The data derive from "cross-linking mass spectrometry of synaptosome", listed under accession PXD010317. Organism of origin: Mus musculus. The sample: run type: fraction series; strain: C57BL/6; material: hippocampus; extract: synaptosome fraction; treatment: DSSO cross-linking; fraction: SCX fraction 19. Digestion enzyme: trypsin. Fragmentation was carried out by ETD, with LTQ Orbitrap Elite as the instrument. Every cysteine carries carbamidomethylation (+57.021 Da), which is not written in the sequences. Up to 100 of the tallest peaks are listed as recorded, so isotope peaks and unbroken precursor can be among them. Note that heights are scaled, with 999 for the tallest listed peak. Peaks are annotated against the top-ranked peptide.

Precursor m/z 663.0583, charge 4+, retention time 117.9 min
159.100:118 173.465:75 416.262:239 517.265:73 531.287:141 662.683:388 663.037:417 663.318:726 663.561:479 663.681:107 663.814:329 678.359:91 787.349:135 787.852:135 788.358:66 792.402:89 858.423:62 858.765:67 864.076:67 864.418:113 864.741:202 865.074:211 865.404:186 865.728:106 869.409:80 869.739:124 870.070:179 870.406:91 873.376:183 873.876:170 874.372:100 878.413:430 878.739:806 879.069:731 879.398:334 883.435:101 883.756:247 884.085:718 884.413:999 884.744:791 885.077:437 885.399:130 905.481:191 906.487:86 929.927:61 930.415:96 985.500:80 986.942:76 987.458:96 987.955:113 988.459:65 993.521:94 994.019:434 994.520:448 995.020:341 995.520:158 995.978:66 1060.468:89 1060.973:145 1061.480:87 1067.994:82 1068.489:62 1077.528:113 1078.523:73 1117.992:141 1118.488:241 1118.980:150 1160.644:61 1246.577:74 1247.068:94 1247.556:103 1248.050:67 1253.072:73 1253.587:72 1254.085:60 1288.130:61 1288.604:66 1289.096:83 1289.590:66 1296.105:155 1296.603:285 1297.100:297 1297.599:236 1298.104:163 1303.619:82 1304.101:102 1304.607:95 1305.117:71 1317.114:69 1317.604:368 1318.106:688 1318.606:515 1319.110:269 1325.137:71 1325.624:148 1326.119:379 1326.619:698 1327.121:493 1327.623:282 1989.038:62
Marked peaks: 1118.49 (z19^2+i), 416.26 (c3), 905.48 (c7), 1118.98 (z19^2+2i), 1060.97 (z18^2+i), 1117.99 (z19^2), 531.29 (c4), 787.85 (z13^2+i), 787.35 (z13^2), 159.10 (z1), 1077.53 (c9), 987.96 (c17^2+i), 987.46 (c17^2), 1247.07 (c21^2+i), 678.36 (c5), 792.40 (c6), 1060.47 (z18^2), 1061.48 (z18^2+2i), 906.49 (c7+i), 986.94 (z17^2), 1246.58 (c21^2), 517.27 (z4), 1078.52 (c9+i), 788.36 (z13^2+2i), 988.46 (c17^2+2i), 929.93 (z16^2)
Likeliest peptide: ELRDFNLDGAPYGYTPFCDSRR [confident]
Protein match: UDP-glucose:glycoprotein glucosyltransferase 1 (Uggt1, Q6P5E4)
Neutral mass: 2648.204 Da
Order taken from the database: E1-R3, D8-G9, A10-F17, D19-R21